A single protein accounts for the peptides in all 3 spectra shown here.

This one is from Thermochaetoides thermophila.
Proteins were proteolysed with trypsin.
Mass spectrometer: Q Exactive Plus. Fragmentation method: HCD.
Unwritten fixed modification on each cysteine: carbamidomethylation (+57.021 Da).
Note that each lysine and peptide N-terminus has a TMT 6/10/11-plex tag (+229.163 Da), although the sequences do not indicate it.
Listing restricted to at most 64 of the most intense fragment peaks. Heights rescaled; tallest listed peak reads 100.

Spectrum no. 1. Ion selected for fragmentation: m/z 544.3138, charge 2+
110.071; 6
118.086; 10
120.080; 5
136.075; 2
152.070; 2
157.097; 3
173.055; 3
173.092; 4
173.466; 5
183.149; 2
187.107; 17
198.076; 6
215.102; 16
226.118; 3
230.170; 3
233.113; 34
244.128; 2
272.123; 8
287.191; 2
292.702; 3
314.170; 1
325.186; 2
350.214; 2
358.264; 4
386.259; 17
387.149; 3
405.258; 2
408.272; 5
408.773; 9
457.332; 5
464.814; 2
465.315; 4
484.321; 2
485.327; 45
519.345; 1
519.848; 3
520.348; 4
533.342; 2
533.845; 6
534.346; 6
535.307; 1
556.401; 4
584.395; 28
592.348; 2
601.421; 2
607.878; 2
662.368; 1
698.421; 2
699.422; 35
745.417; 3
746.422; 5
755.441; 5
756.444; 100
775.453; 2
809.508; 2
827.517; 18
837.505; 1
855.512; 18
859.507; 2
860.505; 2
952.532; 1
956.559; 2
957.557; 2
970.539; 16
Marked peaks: 118.086 y1, 157.097 int GV, 173.055 int DG, 215.102 y2-18, 230.170 tag ion, 233.113 y2, 272.123 int VDG, 287.191 b1, 314.170 y3-18, 358.264 a2, 386.259 b2, 387.149 int DGVD, 457.332 a3, 485.327 b3, 535.307 parent-18(2+), 556.401 a4, 584.395 b4, 699.422 b5, 756.444 b6, 827.517 a7, 837.505 b7-18, 855.512 b7, 952.532 b8-18, 970.539 b8
Peptide matches: {"GVVVDGVDV": "firm, 99%"}

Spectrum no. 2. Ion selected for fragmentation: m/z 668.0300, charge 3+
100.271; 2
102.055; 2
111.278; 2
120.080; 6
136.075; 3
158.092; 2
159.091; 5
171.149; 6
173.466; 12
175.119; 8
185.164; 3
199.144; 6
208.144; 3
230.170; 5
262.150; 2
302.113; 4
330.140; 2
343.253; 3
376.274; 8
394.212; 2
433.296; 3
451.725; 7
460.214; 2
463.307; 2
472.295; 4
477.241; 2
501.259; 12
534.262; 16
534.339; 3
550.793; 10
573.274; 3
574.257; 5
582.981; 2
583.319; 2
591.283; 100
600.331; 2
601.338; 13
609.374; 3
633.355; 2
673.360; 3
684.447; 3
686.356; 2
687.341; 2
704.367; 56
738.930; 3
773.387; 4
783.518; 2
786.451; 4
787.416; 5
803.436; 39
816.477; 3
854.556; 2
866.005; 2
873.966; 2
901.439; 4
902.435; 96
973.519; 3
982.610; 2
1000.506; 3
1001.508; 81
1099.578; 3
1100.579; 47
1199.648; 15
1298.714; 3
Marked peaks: 102.055 immonium E, 158.092 y1-17, 159.091 immonium W, 171.149 int VV-28, 175.119 y1, 199.144 int VV, 230.170 tag ion, 262.150 y2, 302.113 int WD, 330.140 int GGNT, 343.253 b1, 460.214 y4-17, 472.295 b2, 477.241 y4, 534.262 y5, 573.274 y6-18, 574.257 y6-17, 591.283 y6, 601.338 b3, 686.356 y7-18, 687.341 y7-17, 704.367 y7, 787.416 b4, 803.436 y8, 902.435 b5, 973.519 a6, 1001.508 b6, 1100.579 b7, 1199.648 b8, 1298.714 b9
Peptide matches: {"LEEWDVVVVLGGNTSR": "firm, 99%"}

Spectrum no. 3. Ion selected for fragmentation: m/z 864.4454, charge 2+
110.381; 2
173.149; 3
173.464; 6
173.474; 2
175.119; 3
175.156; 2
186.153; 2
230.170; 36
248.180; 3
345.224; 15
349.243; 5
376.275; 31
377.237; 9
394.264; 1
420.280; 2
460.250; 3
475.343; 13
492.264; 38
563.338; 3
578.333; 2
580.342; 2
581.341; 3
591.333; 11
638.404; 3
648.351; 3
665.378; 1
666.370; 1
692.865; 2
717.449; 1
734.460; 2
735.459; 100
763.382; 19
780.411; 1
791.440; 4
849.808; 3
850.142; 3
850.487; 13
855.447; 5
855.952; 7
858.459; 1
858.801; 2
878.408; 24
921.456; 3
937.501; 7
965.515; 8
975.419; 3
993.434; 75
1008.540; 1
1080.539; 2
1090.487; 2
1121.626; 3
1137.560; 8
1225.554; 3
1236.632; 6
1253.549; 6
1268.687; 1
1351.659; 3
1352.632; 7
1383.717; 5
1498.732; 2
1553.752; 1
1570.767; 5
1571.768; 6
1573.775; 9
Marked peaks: 230.170 tag ion, 349.243 a1, 376.275 y1, 377.237 b1, 475.343 y2, 492.264 b2, 563.338 a3, 591.333 b3, 638.404 y3, 648.351 b4, 717.449 y4-18, 735.459 y4, 763.382 b5, 850.487 y5, 855.447 parent-18(2+), 855.952 parent-18(2+) M+1, 878.408 b6, 965.515 y6, 975.419 b7-18, 993.434 b7, 1080.539 y7, 1090.487 b8, 1137.560 y8, 1225.554 a9, 1236.632 y9, 1253.549 b9, 1351.659 y10
Peptide matches: {"FDVGDDDPYVK": "firm, 99%"}

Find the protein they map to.
DJ-1/PfpI domain-containing protein (CTHT_0033250, G0S5K2, Chaetomium thermophilum).

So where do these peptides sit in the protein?
LEEWDVVVVLGGNTSR (82-97), FDVGDDDPYVK (189-199), GVVVDGVDV (281-289).

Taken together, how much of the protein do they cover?
Covered residues: 36/289 (12%).